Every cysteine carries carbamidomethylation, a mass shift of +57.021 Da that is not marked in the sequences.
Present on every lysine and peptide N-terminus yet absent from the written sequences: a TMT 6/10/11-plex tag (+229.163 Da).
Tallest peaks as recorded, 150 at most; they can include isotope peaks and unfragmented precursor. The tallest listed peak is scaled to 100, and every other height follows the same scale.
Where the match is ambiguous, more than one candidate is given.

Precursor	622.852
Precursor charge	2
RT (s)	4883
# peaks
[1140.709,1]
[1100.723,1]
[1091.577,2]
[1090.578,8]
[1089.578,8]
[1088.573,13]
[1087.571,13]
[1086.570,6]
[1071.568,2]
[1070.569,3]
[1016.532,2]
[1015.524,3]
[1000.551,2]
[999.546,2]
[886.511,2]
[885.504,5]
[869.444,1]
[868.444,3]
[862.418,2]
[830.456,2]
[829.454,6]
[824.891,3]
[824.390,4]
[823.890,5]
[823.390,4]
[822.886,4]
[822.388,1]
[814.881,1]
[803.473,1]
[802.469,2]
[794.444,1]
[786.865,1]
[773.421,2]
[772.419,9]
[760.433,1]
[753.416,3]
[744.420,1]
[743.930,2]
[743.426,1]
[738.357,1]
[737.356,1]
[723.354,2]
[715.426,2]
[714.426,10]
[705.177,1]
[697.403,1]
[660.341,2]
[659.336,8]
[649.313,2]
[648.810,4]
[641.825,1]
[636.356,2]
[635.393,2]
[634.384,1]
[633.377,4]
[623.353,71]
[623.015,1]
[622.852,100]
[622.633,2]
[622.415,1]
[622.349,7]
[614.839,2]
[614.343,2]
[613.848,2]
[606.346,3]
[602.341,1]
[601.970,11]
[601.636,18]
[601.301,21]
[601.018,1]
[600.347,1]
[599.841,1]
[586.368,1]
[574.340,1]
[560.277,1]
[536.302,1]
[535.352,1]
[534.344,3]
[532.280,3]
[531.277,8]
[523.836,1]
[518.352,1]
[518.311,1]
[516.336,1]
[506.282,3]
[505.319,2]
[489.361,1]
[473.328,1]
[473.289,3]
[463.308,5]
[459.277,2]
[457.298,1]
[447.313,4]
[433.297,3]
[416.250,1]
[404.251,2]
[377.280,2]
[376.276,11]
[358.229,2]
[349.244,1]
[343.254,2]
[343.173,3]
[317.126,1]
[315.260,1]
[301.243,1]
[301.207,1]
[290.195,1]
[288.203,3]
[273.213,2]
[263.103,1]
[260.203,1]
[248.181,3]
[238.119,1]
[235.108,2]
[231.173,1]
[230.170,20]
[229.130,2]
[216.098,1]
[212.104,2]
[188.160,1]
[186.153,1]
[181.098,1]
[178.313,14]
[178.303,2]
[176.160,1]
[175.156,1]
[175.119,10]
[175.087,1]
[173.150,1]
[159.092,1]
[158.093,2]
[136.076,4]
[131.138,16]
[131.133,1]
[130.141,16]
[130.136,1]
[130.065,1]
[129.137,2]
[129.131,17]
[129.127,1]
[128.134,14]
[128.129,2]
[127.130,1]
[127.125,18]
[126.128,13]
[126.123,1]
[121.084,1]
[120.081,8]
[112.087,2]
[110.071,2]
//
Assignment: WDQLLNAR
Certainty: 0.99
Other contenders: nothing close
Formula: C53[13C]4H90N15[15N]O15 | Observed mass: 1243.689 Da | Order not fixed by the main ion series: none
Labelled peaks: 622.852 (prec^2), 623.353 (prec^2 M+1), 230.170 (whole tag), 127.125 (tag reporter), 129.131 (tag reporter), 131.138 (tag reporter), 130.141 (tag reporter), 128.134 (tag reporter), 126.128 (tag reporter), 175.119 (y1), 714.426 (y6), 772.419 (b4), 531.277 (b2), 659.336 (b3), 829.454 (y7), 885.504 (b5), 343.173 (y3-NH3), 532.280 (b2 M+1), 614.343 (prec-NH3^2), 999.546 (b6), 229.130 (y2-NH3), 773.421 (b4 M+1), 715.426 (y6 M+1), 830.456 (y7 M+1), 129.137 (tag reporter), 1000.551 (b6 M+1), 613.848 (prec-H2O^2), 886.511 (b5 M+1), 660.341 (b3 M+1), 158.093 (y1-NH3), 112.087 (imm(R-NH3)), 128.129 (tag reporter), 416.250 (b1), 159.092 (imm(W)), 586.368 (y5), 697.403 (y6-NH3), 130.136 (tag reporter), 744.420 (a4), 127.130 (tag reporter), 131.133 (tag reporter), 129.127 (tag reporter), 231.173 (whole tag M+1), 126.123 (tag reporter)

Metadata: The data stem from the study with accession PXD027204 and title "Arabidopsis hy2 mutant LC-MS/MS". organism=Arabidopsis thaliana. Experimental condition: strain: Col-4; material: seedlings; genotype: wild type; medium: half-strength Murashige and Skoog, 1% sucrose, agar; fraction: 5. Proteins were digested with trypsin. Acquired on Orbitrap Fusion Lumos with HCD.